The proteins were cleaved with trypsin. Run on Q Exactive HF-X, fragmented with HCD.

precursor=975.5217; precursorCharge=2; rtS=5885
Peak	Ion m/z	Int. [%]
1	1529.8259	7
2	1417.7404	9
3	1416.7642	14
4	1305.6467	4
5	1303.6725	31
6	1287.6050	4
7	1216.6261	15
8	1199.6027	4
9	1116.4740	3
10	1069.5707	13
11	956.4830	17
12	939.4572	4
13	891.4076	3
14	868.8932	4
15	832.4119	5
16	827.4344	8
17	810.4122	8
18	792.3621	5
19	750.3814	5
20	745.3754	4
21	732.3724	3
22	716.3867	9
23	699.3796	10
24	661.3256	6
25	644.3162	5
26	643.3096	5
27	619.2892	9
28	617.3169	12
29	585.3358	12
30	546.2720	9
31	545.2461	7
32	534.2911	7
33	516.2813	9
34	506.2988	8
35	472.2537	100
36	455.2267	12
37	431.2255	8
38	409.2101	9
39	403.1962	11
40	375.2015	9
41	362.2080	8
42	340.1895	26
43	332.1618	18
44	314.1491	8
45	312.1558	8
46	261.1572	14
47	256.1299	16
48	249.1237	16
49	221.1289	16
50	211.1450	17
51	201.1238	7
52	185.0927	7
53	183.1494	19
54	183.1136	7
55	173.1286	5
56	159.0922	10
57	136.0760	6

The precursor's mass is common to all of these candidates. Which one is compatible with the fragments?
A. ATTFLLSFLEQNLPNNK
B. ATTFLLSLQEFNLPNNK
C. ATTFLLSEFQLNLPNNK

A fits best. Compare the matched b and y ions: 13 for A, 10 for B and 10 for C.

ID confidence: high
Peak annotations:
472.2537: y(4)
1303.6725: y(11)
183.1494: internal LP-CO
211.1450: internal LP
956.4830: y(8)
249.1237: internal TF
256.1299: b(3)-H2O
221.1289: internal TF-CO
1216.6261: y(10)
261.1572: y(2)
1416.7642: y(12)
1069.5707: y(9)
455.2267: y(4)-NH3
585.3358: y(5)
403.1962: b(4)-H2O
699.3796: y(6)
375.2015: y(3)
716.3867: b(7)-H2O
516.2813: b(5)-H2O
810.4122: y(7)-NH3
827.4344: y(7)
506.2988: a(5)
362.2080: internal TFL
534.2911: b(5)
1529.8259: y(13)
183.1136: internal LS-H2O
201.1238: internal LS
173.1286: internal LS-CO
939.4572: y(8)-NH3
1199.6027: y(10)-NH3